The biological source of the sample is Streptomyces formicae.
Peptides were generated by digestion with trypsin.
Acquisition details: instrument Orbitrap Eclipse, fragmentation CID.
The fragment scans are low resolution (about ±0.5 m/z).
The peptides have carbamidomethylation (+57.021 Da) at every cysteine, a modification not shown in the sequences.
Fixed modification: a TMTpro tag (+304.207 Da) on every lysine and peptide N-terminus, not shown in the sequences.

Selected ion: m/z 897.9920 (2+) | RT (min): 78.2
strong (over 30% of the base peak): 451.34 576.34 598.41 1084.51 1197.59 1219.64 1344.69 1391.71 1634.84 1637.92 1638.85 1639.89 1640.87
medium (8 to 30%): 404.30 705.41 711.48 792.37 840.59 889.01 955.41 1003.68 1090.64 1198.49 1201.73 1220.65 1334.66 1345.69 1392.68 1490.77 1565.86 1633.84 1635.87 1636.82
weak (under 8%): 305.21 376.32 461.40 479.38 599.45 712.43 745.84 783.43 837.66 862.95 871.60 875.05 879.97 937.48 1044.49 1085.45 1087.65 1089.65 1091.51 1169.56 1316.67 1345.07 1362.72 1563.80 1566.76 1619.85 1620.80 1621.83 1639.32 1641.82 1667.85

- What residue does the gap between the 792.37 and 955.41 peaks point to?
  The distance between the peaks is 163.04, which fits the residue mass of tyrosine (Y), 163.06.

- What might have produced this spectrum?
  VGDESYEIFK
Confidence: very high

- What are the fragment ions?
  y7 1219.64, b8 1197.59, b3 576.34, y9 1391.71, y2 598.41, b7 1084.51, b9 1344.69, y1 451.34, y6 1090.64, y3 711.48, parent-H2O++ 889.01, b4 705.41, b1 404.30, y4 840.59, b6 955.41, y5 1003.68, b5 792.37, y7 iso1 1220.65, y9 iso1 1392.68, y7-H2O 1201.73, y8 1334.66, b8 iso1 1198.49, b7 iso1 1085.45, a1 376.32, y3 iso1 712.43, y2 iso1 599.45, b2 461.40, b6-H2O 937.48, a8 1169.56, y6 iso1 1091.51

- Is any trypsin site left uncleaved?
  Count: 0.

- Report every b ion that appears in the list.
  b1, b2, b3, b4, b5, b6, b7, b8 and b9.